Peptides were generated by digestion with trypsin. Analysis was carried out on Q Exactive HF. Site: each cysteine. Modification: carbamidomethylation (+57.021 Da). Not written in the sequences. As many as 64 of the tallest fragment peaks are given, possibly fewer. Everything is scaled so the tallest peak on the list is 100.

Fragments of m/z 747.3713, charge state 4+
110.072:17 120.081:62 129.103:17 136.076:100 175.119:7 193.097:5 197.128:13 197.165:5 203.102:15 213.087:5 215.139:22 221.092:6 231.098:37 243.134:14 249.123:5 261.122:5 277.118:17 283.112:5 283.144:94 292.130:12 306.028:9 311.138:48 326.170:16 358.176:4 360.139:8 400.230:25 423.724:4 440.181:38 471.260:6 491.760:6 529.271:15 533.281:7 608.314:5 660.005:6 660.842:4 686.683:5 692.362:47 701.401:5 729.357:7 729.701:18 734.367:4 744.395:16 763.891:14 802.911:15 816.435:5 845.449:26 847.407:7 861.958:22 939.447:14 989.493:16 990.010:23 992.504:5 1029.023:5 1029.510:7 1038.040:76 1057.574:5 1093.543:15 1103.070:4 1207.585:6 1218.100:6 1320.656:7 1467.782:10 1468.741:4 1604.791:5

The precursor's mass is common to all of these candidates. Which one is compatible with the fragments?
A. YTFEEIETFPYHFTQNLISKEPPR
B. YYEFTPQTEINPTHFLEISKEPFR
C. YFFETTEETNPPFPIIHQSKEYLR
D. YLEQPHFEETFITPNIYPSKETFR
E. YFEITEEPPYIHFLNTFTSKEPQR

Best fit: E
Matched b and y fragment ions: 3 for A, 2 for B, 2 for C, 2 for D and 17 for E.

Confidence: 99%
Identified fragments:
- 110.072: imm(H)
- 120.081: imm(F)
- 136.076: imm(Y)
- 175.119: y1
- 197.128: int. IT-H2O
- 203.102: int. TE-CO
- 213.087: int. TE-H2O
- 215.139: int. IT
- 231.098: int. TE
- 243.134: int. EI
- 249.123: int. TF
- 261.122: int. PY
- 277.118: int. FE
- 283.144: a2
- 311.138: b2
- 358.176: int. PPY
- 360.139: int. TEE
- 400.230: y3
- 440.181: b3
- 471.260: int. PPYI
- 529.271: y4
- 608.314: int. PPYIH
- 660.005: y16 3+
- 660.842: y11 2+
- 692.362: y17 3+
- 744.395: y6
- 802.911: y13 2+
- 845.449: y7
- 992.504: y8
- 1029.023: y17-H2O 2+
- 1029.510: y17-NH3 2+
- 1038.040: y17 2+
- 1093.543: y9
- 1207.585: y10
- 1467.782: y12
- 1604.791: y13